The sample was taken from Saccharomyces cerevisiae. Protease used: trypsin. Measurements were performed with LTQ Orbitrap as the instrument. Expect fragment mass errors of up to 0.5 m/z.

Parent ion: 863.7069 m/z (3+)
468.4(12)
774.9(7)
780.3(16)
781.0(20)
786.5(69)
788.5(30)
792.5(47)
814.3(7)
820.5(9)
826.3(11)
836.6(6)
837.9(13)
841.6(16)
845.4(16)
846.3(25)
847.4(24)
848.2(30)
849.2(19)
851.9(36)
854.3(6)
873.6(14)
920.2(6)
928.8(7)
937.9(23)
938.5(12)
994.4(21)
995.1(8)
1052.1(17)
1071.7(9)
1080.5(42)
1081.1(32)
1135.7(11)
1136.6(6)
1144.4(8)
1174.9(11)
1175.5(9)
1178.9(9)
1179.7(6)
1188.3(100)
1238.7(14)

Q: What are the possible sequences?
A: ITSQGDLEADGSSDEETEQEPHSK, probability 0.99

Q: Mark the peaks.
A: {"y4": 468.4, "y7": 854.3, "y14^2": 780.3, "y15^2": 837.9, "y16^2": 873.6, "y17^2": 937.9, "y18^2": 994.4, "y19^2": 1052.1, "y20^2": 1080.5, "y21^2": 1144.4, "y22^2": 1188.3, "y22^3": 792.5, "y23^2": 1238.7, "y17-H2O^2": 928.8, "y21-H2O^2": 1135.7, "b8-H2O or y23^3": 826.3, "b22^2 or y22-H2O^2": 1178.9}

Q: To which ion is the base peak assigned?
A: The ion y22^2 gives the peak at m/z 1188.3; it corresponds to the last 22 residues (SQGDLEADGSSDEETEQEPHSK), charge 2+.

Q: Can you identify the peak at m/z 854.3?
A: The m/z 854.3 peak is y7, meaning the last 7 residues (EQEPHSK), charge 1+.